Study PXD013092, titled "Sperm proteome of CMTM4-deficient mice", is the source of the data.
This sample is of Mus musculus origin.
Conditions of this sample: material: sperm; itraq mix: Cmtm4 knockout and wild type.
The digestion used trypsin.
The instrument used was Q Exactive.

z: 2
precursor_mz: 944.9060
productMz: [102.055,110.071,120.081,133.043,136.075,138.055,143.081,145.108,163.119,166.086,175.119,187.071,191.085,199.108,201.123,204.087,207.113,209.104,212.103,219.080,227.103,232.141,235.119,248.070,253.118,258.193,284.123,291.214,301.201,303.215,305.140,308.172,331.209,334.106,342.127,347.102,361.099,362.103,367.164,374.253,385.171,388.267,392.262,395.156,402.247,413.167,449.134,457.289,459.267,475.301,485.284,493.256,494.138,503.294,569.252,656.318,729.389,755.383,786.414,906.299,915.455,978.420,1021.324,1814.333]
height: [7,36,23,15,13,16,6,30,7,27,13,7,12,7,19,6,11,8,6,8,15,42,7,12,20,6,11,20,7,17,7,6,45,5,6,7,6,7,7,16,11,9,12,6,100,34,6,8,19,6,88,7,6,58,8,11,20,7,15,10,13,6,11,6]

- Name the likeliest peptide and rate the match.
  [iTRAQ4plex]-SVATPEGEC[Carbamidomethyl]SMDDLSF
How sure: 99%

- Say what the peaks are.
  {"102.055": "immonium E", "120.081": "immonium F", "133.043": "immonium C(cam)", "145.108": "whole tag", "166.086": "y1", "187.071": "internal EG", "191.085": "internal SM-CO", "199.108": "internal TP", "201.123": "internal LS", "219.080": "internal SM", "227.103": "internal PE", "232.141": "b1", "248.070": "internal C[Carbamidomethyl]S", "253.118": "y2", "284.123": "internal PEG", "303.215": "a2", "331.209": "b2", "334.106": "internal SMD", "347.102": "internal GEC[Carbamidomethyl]", "362.103": "internal MDD", "374.253": "a3", "385.171": "internal TPEG", "402.247": "b3", "413.167": "internal PEGE", "449.134": "internal SMDD", "475.301": "a4", "485.284": "b4-H2O", "494.138": "internal C[Carbamidomethyl]SMD", "503.294": "b4", "729.389": "b6", "786.414": "b7", "915.455": "b8"}

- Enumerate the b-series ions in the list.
  b1, b2, b3, b4, b6, b7 and b8.

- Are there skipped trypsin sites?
  None were missed.